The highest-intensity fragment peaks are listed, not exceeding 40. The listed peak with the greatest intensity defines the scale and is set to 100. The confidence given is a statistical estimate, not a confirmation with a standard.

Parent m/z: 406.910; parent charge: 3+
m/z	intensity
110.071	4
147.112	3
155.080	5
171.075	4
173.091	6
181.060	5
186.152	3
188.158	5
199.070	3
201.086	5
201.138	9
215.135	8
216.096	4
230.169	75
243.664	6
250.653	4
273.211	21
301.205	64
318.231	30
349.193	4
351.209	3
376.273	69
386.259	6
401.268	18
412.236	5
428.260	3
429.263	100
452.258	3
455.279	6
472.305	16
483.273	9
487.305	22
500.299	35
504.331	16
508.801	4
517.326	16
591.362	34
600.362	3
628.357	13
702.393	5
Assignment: [+229.1629]-AQAQSQK[+229.1629]
Estimated confidence: very strong
Could also be: none found
Modified residues: a TMT 6/10/11-plex tag on the N-terminus and a TMT 6/10/11-plex tag on K7
Intensity explained: 78%
Residues the ladder does not order: none
Fragment ions:
376.273: y1
504.331: y2
591.362: y3
301.205: b1
429.263: b2
500.299: b3
628.357: b4
487.305: y2-17
702.393: y4-17
351.209: y4-18^2
412.236: b2-17
483.273: b3-17
273.211: a1
401.268: a2
472.305: a3
600.362: a4
216.096: internal-QS
230.169: whole tag

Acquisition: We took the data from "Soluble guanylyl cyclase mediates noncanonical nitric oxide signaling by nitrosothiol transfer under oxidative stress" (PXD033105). Species in the dataset: Mus musculus and Rattus norvegicus. Proteolysis was carried out with trypsin. Mass spectrometer used: Q Exactive HF.